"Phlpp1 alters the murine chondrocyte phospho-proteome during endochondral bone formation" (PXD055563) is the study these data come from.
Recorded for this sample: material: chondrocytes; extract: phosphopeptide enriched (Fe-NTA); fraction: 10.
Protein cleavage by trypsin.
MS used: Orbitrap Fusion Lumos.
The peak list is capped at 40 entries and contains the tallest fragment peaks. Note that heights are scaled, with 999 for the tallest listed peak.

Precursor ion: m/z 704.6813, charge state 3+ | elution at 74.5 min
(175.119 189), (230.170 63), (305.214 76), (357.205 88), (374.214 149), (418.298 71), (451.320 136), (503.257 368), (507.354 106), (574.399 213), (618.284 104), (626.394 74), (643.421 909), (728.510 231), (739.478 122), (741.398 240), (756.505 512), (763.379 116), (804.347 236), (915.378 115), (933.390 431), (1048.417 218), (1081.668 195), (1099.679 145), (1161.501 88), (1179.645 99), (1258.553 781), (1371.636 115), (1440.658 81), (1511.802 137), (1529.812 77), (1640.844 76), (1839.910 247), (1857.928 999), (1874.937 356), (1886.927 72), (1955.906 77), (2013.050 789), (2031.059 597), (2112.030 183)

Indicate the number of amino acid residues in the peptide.
15 residues.

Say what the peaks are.
175.119: y1; 374.214: y3; 503.257: y4; 618.284: y5; 804.347: y7; 933.390: y8; 1048.417: y9; 1161.501: y10; 1258.553: y11; 1371.636: y12; 418.298: b1; 574.399: b2; 741.398: b3; 1179.645: b7; 915.378: y8-H2O; 1440.658: y13-H3PO4; 643.421: b3-H3PO4; 756.505: b4-H3PO4; 1081.668: b7-H3PO4; 1511.802: b11-H3PO4; 1640.844: b12-H3PO4; 2112.030: p; 305.214: intact tag

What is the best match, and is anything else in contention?
[+304.2071]-LRS[+79.9663]IPLDEGEDEAQR
Confidence: high, 99%
Other contenders: none found